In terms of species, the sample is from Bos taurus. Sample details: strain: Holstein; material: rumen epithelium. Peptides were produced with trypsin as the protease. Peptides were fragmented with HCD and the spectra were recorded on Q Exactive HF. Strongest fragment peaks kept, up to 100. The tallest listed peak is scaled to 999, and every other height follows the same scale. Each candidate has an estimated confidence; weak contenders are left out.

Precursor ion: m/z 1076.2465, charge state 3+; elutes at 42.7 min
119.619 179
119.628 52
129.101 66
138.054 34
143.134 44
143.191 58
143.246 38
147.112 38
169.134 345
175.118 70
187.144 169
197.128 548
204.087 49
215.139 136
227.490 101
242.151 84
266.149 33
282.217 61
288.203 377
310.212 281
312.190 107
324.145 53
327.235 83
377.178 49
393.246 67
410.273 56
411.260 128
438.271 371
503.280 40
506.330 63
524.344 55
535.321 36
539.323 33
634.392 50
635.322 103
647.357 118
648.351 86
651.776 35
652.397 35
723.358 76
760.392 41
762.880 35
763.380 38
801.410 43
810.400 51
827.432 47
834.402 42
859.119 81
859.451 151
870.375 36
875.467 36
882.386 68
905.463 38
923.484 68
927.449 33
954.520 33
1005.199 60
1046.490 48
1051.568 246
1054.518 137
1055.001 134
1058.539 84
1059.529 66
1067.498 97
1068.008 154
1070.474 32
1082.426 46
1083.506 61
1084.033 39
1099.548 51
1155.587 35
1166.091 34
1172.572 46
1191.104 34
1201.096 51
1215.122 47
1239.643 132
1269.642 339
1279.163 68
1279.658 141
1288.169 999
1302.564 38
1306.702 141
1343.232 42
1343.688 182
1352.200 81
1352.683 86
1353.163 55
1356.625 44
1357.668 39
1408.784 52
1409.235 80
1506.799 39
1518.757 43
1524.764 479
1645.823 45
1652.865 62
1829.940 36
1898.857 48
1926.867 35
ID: TLPVIQPPALSQESLKPASPPTNTQQEQVK
How sure: 0.90
Formula: C142H236N38O47 | Theoretical neutral mass: 3225.7245 Da | Source protein: Involucrin (IVL, A0ABI0P6Q9) | Residues: 6-35 | Residues whose order the peaks leave open: T1-L2, L10-L15, P17-S19, P21-Q26, E27-V29
Fragment ions: 1288.169: y24++, 197.128: b2-H2O, 1524.764: y14, 438.271: int(PVIQ), 1269.642: y11, 310.212: int(LPV), 1343.688: y25-NH3++, 187.144: a2, 1279.658: y24-NH3++, 215.139: b2, 1239.643: y23++, 411.260: b4, 312.190: b3, 635.322: y11++, 242.151: int(IQ), 1352.200: y25++, 1279.163: y24-H2O++, 393.246: b4-H2O, 129.101: y1-H2O, 506.330: b5-H2O, 1652.865: y15, 410.273: int(LKPA), 524.344: b5, 634.392: b6-H2O, 1172.572: y10, 503.280: y4, 1506.799: y28++, 147.112: y1, 763.380: y14++ iso1, 535.321: int(PVIQP), 1155.587: y21++, 762.880: y14++, 652.397: b6, 1191.104: y22++, 266.149: int(PPA)